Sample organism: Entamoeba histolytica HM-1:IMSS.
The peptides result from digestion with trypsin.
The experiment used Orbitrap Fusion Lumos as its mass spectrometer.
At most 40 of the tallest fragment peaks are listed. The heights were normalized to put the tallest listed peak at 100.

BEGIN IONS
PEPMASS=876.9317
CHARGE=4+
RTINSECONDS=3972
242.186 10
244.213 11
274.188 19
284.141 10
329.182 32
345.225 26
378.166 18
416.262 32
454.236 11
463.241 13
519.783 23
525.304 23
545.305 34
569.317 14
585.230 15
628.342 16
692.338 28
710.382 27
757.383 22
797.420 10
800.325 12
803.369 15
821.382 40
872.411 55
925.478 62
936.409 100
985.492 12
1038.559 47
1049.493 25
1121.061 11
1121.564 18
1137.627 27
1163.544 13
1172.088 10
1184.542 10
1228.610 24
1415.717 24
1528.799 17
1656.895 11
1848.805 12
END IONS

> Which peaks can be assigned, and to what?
[(274.188, "y2"), (345.225, "y3"), (416.262, "y4"), (545.305, "y5"), (692.338, "y6"), (821.382, "y7"), (936.409, "y8"), (1049.493, "y9"), (1163.544, "y10"), (1848.805, "y16"), (1184.542, "y20 2+"), (329.182, "b3"), (525.304, "b5"), (710.382, "b7"), (797.420, "b8"), (925.478, "b9"), (463.241, "b9 2+"), (1038.559, "b10"), (519.783, "b10 2+"), (1137.627, "b11"), (569.317, "b11 2+"), (1415.717, "b13"), (1528.799, "b14"), (1656.895, "b15"), (1121.061, "b20 2+"), (1228.610, "b22 2+"), (628.342, "y6-CH4SO"), (757.383, "y7-CH4SO"), (803.369, "y7-H2O"), (872.411, "y8-CH4SO"), (985.492, "y9-CH4SO"), (454.236, "b9-H2O 2+"), (242.186, "internal IK"), (284.141, "internal PW"), (378.166, "internal VYD"), (585.230, "internal PWGED"), (1121.564, "b20 2+ iso1")]

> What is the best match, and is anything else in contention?
KAEPVGQSQIVYDIKPWGEDTNLDEM[+15.9949]EAAVR (firm, 99%)